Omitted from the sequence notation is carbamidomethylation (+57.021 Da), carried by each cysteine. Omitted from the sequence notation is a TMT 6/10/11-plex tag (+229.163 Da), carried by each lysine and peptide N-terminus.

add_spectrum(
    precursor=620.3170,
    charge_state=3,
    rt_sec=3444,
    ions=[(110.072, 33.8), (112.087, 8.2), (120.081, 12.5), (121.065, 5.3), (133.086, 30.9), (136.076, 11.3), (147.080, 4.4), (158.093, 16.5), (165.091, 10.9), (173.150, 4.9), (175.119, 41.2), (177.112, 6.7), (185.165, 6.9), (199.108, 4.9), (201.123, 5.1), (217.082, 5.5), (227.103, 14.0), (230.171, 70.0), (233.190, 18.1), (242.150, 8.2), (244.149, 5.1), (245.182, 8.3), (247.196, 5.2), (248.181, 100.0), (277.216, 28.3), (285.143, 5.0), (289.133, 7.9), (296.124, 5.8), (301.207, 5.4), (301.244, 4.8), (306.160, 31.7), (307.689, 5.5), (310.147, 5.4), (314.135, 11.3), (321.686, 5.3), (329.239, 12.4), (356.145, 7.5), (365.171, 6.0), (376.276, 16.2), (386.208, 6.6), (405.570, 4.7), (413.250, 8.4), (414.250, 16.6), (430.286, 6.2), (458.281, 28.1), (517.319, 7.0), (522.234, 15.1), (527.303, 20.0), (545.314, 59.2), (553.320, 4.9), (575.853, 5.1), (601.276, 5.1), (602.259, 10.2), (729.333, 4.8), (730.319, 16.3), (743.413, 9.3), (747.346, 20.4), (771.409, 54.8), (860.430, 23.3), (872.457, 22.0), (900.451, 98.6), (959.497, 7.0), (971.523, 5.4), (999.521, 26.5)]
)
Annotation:
175.12 y1 +R
306.16 y2 +M
522.23 y4 +SE
310.15 y5++ +P
747.35 y6 +Q
860.43 y7 +L
959.50 y8 +V
329.24 b1 +V
458.28 b2 +E
545.31 b3 +S
771.41 b5 +PE
900.45 b6 +E
999.52 b7 +V
158.09 y1-NH3
289.13 y2-NH3
601.28 y5-H2O
602.26 y5-NH3
729.33 y6-H2O
730.32 y6-NH3
365.17 y6-H2O++
527.30 b3-H2O
301.24 a1
430.29 a2
517.32 a3
743.41 a5
872.46 a6
971.52 a7
199.11 internal PE-CO
217.08 internal ES
227.10 internal PE
242.15 internal LQ
296.12 internal ESP-H2O
314.14 internal ESP
356.15 internal PEE
112.09 immonium R-NH3
230.17 whole tag
Best candidate: VESPEEVLQPSEMR
Chance of being right: 0.99
Chemical formula: C76[13C]4H132N19[15N]O28S | Precursor error: -2.9 ppm | Intensity explained: 65% | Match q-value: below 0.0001 | Source protein: Small ribosomal subunit protein bS1 (rpsA, P46228) | Taxon: Synechococcus sp. | Observed mass: 1857.929 Da

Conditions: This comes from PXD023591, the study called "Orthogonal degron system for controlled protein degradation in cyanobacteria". The sample derives from Synechococcus elongatus PCC 7942 = FACHB-805. Sample conditions: strain: PCC 7942; method: TMT labelling, nanoLC-MS/MS Q Exactive HF-X, HCD DDA; mixed conditions: uninduced, 2 h induced, 4 h induced degron system (3 replicates each). enzyme=trypsin.